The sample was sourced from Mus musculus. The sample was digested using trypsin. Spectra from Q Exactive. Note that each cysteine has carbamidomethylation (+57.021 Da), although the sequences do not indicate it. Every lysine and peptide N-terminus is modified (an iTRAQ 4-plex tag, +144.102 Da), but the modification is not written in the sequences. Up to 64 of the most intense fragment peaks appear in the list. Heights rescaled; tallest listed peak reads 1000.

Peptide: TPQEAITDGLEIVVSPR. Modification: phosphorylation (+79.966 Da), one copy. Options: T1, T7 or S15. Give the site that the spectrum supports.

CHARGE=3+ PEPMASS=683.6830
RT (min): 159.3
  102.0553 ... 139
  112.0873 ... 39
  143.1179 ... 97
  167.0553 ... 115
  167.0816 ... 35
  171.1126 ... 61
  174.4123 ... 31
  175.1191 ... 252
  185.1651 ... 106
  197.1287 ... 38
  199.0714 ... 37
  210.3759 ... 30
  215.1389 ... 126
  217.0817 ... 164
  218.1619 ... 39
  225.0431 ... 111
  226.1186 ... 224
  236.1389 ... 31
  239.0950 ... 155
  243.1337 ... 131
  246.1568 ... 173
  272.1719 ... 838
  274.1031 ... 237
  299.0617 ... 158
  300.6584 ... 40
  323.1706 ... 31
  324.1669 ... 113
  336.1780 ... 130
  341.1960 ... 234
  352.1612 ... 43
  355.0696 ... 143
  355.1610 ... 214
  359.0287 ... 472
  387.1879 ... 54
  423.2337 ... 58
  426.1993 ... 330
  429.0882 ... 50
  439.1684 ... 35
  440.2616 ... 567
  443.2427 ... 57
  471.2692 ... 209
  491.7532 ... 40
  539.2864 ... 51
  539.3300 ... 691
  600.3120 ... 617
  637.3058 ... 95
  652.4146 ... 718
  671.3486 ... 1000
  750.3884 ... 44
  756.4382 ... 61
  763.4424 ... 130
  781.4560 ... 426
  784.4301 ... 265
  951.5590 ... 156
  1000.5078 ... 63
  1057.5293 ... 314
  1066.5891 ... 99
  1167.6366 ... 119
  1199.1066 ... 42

Putting the modification on S15 matches y5 at 637.3058, b8 at 1000.5078 and b9 at 1057.5293; putting it on T7 does not. On the basis of b4 at 600.3120, b5 at 671.3486 and b9 at 1057.5293, the site that fits is S15, not T1. Site = S15; peptide = TPQEAITDGLEIVVS(+79.97)PR.

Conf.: 99%
Peaks accounted for: y1 at 175.1191 | y2 at 272.1719 | y3 at 439.1684 | y5 at 637.3058 | y6 at 750.3884 | b1 at 246.1568 | b3 at 471.2692 | b4 at 600.3120 | b5 at 671.3486 | b6 at 784.4301 | b8 at 1000.5078 | b9 at 1057.5293 | y3-H3PO4 at 341.1960 | y4-H3PO4 at 440.2616 | y5-H3PO4 at 539.3300 | y6-H3PO4 at 652.4146 | y7-H3PO4 at 781.4560 | y9-H3PO4 at 951.5590 | y10-H3PO4 at 1066.5891 | y11-H3PO4 at 1167.6366 | a1 at 218.1619 | a6 at 756.4382 | internal GL-CO at 143.1179 | internal GL at 171.1126 | internal IT-H2O at 197.1287 | internal TD-H2O at 199.0714 | internal IT at 215.1389 | internal TD at 217.0817 | internal PQ at 226.1186 | internal LE at 243.1337 | internal TDG at 274.1031 | internal PQE at 355.1610 | internal ITDG at 387.1879 | internal PQEA at 426.1993 | internal PQEAI at 539.2864 | imm(E) at 102.0553 | imm(R-NH3) at 112.0873